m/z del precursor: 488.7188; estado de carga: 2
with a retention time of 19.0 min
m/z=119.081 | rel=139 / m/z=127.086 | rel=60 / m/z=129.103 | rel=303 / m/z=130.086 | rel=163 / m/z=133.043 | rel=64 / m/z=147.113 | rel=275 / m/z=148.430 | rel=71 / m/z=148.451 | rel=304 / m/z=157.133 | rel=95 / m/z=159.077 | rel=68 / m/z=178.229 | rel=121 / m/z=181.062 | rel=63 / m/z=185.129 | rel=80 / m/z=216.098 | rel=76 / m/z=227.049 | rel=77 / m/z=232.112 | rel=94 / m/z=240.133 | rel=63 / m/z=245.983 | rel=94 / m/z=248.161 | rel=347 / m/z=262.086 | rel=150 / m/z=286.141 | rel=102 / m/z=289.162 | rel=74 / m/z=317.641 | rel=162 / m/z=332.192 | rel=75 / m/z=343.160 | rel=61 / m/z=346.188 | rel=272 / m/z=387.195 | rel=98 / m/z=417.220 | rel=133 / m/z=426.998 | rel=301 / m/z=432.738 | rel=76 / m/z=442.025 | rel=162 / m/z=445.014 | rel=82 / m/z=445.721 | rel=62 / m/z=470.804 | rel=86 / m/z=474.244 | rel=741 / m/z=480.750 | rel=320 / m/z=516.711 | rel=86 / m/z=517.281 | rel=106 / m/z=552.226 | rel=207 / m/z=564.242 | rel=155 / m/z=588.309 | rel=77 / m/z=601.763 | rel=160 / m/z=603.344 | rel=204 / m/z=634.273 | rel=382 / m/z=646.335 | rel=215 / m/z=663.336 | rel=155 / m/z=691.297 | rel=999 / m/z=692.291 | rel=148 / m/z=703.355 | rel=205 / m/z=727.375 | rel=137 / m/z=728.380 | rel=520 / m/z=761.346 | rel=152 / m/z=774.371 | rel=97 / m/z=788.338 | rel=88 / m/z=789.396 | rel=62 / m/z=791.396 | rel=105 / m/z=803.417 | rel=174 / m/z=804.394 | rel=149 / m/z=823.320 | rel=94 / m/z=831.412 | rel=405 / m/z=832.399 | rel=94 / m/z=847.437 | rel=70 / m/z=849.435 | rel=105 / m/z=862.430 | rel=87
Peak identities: 289.162: y3; 346.188: y4; 417.220: y5; 474.244: y6; 634.273: y7; 317.641: y7^2; 691.297: y8; 804.394: y9; 286.141: b3; 343.160: b4; 133.043: imm. C(cam)
Proposed sequence: GDLGC[Carbamidomethyl]GAGGGR [firm, 99%]
Elemental formula: C36H61N15O15S | Precursor mass error: +3.9 ppm | Intensity explained: 29% | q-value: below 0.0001 | Observed mass: 975.423 Da | Residues whose order the peaks leave open: G1-D2, G9-R11

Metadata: Proteolysis: trypsin. Acquired on Orbitrap Fusion Lumos with HCD.